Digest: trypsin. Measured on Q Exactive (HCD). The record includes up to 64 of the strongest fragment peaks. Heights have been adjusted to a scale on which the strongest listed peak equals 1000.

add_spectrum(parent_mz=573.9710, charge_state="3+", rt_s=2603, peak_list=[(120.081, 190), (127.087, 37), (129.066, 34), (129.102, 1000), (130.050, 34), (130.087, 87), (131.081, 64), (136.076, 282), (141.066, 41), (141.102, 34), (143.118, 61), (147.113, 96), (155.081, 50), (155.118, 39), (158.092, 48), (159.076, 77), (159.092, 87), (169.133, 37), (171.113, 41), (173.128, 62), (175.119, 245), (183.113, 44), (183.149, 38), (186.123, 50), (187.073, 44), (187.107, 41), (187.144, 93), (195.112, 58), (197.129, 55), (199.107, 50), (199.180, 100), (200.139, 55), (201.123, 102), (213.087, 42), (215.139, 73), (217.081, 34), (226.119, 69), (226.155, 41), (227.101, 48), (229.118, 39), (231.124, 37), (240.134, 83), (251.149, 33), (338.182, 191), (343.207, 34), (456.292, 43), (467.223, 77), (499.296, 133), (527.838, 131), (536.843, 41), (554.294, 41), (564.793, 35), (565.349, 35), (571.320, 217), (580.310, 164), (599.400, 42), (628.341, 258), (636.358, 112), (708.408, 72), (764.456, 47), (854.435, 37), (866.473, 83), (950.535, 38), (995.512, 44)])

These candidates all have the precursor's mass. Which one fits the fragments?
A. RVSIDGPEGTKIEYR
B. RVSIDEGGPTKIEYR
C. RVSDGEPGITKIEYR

Answer: A
A count of matched b and y ions gives 12 for A, 8 for B and 6 for C.

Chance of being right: 0.99
Fragment annotation: 136.08 Y immonium | 628.34 b6 | 175.12 y1 | 571.32 b5 | 338.18 y2 | 120.08 b2-NH3++ | 580.31 y4 | 866.47 y7 | 467.22 y3 | 708.41 y5 | 158.09 y1-NH3 | 995.51 y8 | 456.29 b4 | 554.29 b5-NH3 | 854.44 b8 | 343.21 b3